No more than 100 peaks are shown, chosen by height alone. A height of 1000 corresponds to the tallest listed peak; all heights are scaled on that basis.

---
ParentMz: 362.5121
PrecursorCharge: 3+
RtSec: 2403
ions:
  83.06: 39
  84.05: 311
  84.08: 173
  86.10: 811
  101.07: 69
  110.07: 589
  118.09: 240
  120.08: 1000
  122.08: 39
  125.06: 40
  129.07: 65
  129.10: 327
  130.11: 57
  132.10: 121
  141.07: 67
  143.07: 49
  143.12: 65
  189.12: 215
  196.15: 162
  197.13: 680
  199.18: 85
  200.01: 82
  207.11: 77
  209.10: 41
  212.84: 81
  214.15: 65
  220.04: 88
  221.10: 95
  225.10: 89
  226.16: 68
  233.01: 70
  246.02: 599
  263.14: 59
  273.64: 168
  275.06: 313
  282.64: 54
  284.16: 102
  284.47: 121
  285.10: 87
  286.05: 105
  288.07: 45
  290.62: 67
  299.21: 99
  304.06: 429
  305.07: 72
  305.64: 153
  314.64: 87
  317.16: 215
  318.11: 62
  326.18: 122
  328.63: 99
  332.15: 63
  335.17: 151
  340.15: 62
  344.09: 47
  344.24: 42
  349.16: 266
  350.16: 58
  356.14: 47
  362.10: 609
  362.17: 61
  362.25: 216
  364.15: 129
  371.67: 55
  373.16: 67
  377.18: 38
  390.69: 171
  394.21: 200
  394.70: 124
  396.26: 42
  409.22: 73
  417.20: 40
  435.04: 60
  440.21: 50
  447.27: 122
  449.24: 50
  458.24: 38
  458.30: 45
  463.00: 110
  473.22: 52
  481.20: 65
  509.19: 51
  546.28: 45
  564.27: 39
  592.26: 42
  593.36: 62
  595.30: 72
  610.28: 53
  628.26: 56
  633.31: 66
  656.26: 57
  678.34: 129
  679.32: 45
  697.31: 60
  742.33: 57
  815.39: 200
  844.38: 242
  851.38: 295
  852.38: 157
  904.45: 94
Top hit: QLFSHM[Oxidation]HAV
Reliability: 0.99
Mods: oxidation on M6 | Formula: C48H72N14O13S | Calculated mass: 1084.5124 Da | Share of listed intensity explained: 38% | Bonds covered: 7 of 8 | Protein: Nicastrin (NCSTN, Q92542) | Order not shown by the fragments: Q1-L2
Identified fragments: [(118.09, "y1"), (189.12, "y2"), (326.18, "y3"), (473.22, "y4"), (610.28, "y5"), (305.64, "y5++"), (697.31, "y6"), (349.16, "y6++"), (844.38, "y7"), (409.22, "y4-CH4SO"), (546.28, "y5-CH4SO"), (273.64, "y5-CH4SO++"), (633.31, "y6-CH4SO"), (317.16, "y6-CH4SO++"), (340.15, "y6-H2O++"), (458.24, "b4-H2O"), (595.30, "b5-H2O"), (742.33, "b6-H2O"), (371.67, "b6-H2O++"), (904.45, "b8-CH4SO"), (101.07, "a1"), (214.15, "a2"), (356.14, "int. M[Oxidation]HA"), (509.19, "int. SHM[Oxidation]H"), (84.05, "immonium Q-NH3"), (86.10, "immonium L/I"), (110.07, "immonium H"), (120.08, "immonium F")]

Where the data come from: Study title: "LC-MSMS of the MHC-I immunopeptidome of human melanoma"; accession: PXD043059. Sample organism: Homo sapiens. The sample: extract: MHC class I immunoprecipitated peptides. No protease digestion was performed before the peptides were measured. Spectrometer: orbitrap.